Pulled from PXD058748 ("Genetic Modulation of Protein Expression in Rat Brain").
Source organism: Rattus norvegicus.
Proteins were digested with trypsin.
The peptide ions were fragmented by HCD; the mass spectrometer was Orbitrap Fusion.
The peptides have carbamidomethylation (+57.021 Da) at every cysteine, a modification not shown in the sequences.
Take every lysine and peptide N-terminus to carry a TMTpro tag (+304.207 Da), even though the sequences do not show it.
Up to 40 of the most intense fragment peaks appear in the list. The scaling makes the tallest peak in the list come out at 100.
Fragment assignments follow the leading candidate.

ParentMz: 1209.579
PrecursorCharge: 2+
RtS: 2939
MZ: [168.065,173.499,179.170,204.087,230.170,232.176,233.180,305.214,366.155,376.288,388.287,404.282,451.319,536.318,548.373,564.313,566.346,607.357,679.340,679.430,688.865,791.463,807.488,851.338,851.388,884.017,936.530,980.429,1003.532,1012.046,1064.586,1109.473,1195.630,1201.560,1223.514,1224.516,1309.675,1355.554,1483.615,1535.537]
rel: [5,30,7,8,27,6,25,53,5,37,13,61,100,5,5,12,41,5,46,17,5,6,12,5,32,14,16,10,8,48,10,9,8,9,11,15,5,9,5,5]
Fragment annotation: 451.319 y1+ +K, 566.346 y2+ +D, 679.430 y3+ +L, 807.488 y4+ +Q, 936.530 y5+ +E, 1064.586 y6+ +Q, 1195.630 y7+ +M, 1309.675 y8+ +N, 404.282 b1+ +V, 564.313 b2+ +C, 679.340 b3+ +D, 851.388 b5+ +GD, 980.429 b6+ +E, 1109.473 b7+ +E, 1223.514 b8+ +N, 376.288 a1+, 536.318 a2+, 305.214 intact tag, 1224.516 b8+ 13C
Peptide candidates: {"VCDGDEENMQEQLDK": "90%"}
Mods: only the fixed ones | Molecular formula: C86[13C]14H162N22[15N]4O38S2 | Explained intensity: 67% | Cleavages seen: 13 of 14 | Protein match: Spectrin alpha chain, erythrocytic 1 (Spta1, D4A678) | Neutral mass: 2417.143 Da | Order not shown by the fragments: G4-D5